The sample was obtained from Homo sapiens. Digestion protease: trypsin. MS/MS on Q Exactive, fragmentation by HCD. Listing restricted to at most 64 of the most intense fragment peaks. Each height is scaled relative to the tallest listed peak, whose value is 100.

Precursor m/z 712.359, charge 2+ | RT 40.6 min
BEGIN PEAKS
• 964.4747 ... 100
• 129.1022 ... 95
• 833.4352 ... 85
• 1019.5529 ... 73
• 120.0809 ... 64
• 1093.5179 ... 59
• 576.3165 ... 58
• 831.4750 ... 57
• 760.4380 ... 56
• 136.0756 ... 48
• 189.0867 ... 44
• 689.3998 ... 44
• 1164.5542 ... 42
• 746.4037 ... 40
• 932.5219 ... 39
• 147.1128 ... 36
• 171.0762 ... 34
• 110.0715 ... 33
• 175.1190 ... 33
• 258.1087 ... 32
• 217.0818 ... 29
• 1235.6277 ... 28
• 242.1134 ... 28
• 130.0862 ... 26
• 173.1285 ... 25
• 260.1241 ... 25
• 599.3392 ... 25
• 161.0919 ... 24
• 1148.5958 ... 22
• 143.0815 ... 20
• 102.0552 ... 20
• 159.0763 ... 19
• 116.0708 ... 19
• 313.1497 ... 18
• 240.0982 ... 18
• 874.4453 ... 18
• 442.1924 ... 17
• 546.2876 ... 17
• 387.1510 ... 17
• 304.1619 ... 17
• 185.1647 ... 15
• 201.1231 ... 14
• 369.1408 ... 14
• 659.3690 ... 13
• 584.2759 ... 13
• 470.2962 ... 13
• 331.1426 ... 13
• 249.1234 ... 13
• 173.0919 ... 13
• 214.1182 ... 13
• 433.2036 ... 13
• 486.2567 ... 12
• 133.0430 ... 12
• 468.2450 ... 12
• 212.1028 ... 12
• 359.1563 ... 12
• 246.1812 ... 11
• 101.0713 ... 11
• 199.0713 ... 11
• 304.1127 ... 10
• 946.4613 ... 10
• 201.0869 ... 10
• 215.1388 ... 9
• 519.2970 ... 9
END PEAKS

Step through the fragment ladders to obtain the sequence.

The precursor appears at m/z 712.359 with charge 2+; its neutral mass is 1422.703 Da.

With water plus a proton (19.018) as the starting point, the y ladder from the C-terminus reads:
y1 147.1128: +128.0950 = K
y2 246.1812: +99.0684 = V
y4 519.2970: +273.1158 = a mass that would fit C(+57.02) + L/I, or S + W
y5 576.3165: +57.0195 = G
y6 689.3998: +113.0833 = L/I
y7 760.4380: +71.0382 = A
y8 831.4750: +71.0370 = A
y9 932.5219: +101.0469 = T
y10 1019.5529: +87.0310 = S
y11 1148.5958: +129.0429 = E
y12 1235.6277: +87.0319 = S
Step from the final y ion to the whole peptide (MH+): 188.08 = a mass that would fit S + T

Together the steps give [188.08]SESTAALG[273.1158]VK, with each open stretch written as its mass. L is written for L/I.

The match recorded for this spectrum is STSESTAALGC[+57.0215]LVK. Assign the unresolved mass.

188.08 = ST (calculated 188.080)
273.1158 = C[+57.0215]L (calculated 273.115)
Calculated mass 1422.702 Da; observed 1422.703 Da.

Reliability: secure, 99%
Peaks accounted for: y1-H2O at 129.1022 | y10 at 1019.5529 | y5 at 576.3165 | y8 at 831.4750 | y7 at 760.4380 | b2 at 189.0867 | y6 at 689.3998 | y9 at 932.5219 | y1 at 147.1128 | b2-H2O at 171.0762 | b3-H2O at 258.1087 | y12 at 1235.6277 | y1-NH3 at 130.0862 | a2 at 161.0919 | y11 at 1148.5958 | E immonium at 102.0552 | b4-H2O at 387.1510 | internal-LGC[+57.0215] at 331.1426 | C(cam) immonium at 133.0430 | y2 at 246.1812 | internal-SES at 304.1127 | y4 at 519.2970
Further peaks fit a co-eluting peptide: TGTAEMSSILEER (2+), giving b2 at 159.0763 | y1 at 175.1190 | b3 at 260.1241 | y2 at 304.1619 | y3 at 433.2036 | y4 at 546.2876 | y5 at 659.3690 | y6 at 746.4037 | y7 at 833.4352 | y8 at 964.4747 | y9 at 1093.5179 | y10 at 1164.5542